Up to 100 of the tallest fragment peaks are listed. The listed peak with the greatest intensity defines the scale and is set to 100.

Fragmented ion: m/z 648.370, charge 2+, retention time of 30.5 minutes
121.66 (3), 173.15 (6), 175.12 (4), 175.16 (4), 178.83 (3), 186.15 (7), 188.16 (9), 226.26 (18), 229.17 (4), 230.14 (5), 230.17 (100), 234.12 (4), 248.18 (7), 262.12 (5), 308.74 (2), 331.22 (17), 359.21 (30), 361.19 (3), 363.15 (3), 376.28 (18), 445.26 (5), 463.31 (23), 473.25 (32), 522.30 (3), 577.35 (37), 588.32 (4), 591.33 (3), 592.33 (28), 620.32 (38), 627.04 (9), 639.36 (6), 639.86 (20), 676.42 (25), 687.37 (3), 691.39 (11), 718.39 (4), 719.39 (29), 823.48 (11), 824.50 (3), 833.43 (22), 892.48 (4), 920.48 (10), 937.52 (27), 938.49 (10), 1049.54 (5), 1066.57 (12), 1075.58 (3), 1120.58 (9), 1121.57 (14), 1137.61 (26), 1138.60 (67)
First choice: (+229.16)-ENFVNSK(+229.16)
Confidence in the match: 0.99
Chemical formula: C52[13C]8H96N12[15N]2O17 | Share of listed intensity explained: 65% | Cleavages seen: 6 of 6 | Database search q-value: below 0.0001 | Source protein: ATP-dependent RNA helicase DHX33 (DHX33, Q9H6R0) | Position in protein: 581-587 | Species: Homo sapiens | Observed mass: 1294.725 Da | Order not fixed by the main ion series: none
Assignments: whole tag = 230.17, b3 = 620.32, y3 = 577.35, b2 = 473.25, b1 = 359.21, b4 = 719.39, a3 = 592.33, y6 = 937.52, y4 = 676.42, y2 = 463.31, b5 = 833.43, p-NH3^2+ = 639.86, y1 = 376.28, a1 = 331.22, y5 = 823.48, a4 = 691.39, p-H2O^2+ = 639.36, int(NF) = 262.12, a2 = 445.26, int(NF-CO) = 234.12, int(NFV) = 361.19

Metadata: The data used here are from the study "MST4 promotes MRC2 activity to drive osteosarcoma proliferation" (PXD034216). The sample was obtained from Homo sapiens. Sample details: strain: SaOS-2; material: osteosarcoma cells; tmt mix: MST4 overexpression and empty vector control, three replicates each. Protease used: trypsin. Instrument: Orbitrap Fusion; fragmentation: HCD.